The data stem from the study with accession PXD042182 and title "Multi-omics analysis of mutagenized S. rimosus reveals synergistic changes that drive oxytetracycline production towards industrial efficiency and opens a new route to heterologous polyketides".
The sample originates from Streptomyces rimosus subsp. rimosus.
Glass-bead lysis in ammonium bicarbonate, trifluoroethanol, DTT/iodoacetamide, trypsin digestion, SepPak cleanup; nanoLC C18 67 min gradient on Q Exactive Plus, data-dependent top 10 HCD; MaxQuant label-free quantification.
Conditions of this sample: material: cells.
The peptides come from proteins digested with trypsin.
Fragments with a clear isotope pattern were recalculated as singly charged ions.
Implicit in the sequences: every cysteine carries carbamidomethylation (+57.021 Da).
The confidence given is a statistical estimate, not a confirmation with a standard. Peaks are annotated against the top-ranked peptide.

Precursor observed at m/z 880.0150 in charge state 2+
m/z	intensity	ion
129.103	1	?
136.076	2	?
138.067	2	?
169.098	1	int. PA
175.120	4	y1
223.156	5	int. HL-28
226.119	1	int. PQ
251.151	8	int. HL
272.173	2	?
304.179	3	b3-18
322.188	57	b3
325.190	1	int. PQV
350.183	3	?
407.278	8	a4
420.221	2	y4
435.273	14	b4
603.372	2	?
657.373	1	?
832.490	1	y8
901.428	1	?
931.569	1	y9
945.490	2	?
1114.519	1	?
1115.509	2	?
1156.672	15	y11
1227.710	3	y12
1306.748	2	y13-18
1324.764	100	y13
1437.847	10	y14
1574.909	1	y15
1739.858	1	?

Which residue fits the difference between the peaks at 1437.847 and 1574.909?
The two peaks differ by 137.062; this matches histidine (H), residue mass 137.059.

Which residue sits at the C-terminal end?
Arginine (R)

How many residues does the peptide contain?
17 residues long.

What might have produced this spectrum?
- LAHLPAPQVSVLIGTSR: 0.99